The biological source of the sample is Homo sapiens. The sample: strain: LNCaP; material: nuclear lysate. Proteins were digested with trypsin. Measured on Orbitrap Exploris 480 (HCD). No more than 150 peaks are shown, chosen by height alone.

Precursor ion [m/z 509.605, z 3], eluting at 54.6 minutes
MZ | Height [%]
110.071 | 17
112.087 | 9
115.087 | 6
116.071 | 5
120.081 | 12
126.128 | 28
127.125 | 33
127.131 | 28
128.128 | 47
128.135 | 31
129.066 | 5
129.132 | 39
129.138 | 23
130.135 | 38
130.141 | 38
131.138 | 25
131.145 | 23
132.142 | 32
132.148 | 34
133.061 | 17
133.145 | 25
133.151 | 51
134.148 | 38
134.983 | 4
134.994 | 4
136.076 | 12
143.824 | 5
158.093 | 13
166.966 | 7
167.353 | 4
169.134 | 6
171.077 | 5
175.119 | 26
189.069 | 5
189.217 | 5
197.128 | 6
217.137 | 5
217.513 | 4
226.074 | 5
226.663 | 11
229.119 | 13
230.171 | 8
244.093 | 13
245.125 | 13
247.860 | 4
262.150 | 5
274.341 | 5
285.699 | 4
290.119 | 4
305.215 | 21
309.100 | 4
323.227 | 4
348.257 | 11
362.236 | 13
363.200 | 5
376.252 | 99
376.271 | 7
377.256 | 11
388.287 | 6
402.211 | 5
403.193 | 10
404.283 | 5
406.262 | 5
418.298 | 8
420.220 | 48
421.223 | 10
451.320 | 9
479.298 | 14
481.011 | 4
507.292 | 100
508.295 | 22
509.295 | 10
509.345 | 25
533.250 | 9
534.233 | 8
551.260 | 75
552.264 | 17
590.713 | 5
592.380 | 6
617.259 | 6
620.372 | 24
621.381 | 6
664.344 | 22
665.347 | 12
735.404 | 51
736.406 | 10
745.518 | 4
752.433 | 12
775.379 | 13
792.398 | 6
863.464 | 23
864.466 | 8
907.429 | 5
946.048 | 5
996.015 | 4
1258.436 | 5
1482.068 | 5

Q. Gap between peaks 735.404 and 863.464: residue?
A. Observed 128.060, residue mass 128.059, matched to glutamine (Q).

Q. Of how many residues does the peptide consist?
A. 11 amino acid residues.

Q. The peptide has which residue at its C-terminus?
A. That is arginine (R).

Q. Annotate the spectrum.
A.
175.119 y1+ +R
262.150 y2+ +S
363.200 y3+ +T
420.220 y4+ +G
551.260 y5+ +M
664.344 y6+ +L
792.398 y7+ +Q
907.429 y8+ +D
376.252 b1+ +[+304.2071]-A
507.292 b2+ +M
620.372 b3+ +L
735.404 b4+ +D
863.464 b5+ +Q
158.093 y1-NH3+
245.125 y2-NH3+
402.211 y4-H2O+
403.193 y4-NH3+
533.250 y5-H2O+
534.233 y5-NH3+
775.379 y7-NH3+
348.257 a1+
479.298 a2+
592.380 a3+
189.069 int. MG
229.119 int. LD
244.093 int. DQ
290.119 int. MGT
112.087 imm. R-NH3
305.215 cleaved tag
126.128 reporter ion
127.125 reporter ion
127.131 reporter ion
128.128 reporter ion
128.135 reporter ion
129.132 reporter ion
129.138 reporter ion
130.135 reporter ion
130.141 reporter ion
131.138 reporter ion
131.145 reporter ion
132.142 reporter ion
132.148 reporter ion
133.145 reporter ion
133.151 reporter ion
134.148 reporter ion
377.256 b1+ isotope
421.223 y4+ isotope
508.295 b2+ isotope
509.295 b2+ 2nd isotope
552.264 y5+ isotope
621.381 b3+ isotope
665.347 y6+ isotope
736.406 b4+ isotope
864.466 b5+ isotope

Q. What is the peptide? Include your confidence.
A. [+304.2071]-AMLDQLMGTSR (99%)

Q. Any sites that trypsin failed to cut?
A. No, none.

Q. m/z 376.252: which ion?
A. The peak at m/z 376.252 comes from b1+, that is, the first residue (A), charge 1+.

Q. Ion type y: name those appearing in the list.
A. y1, y2, y3, y4, y5, y6, y7 and y8.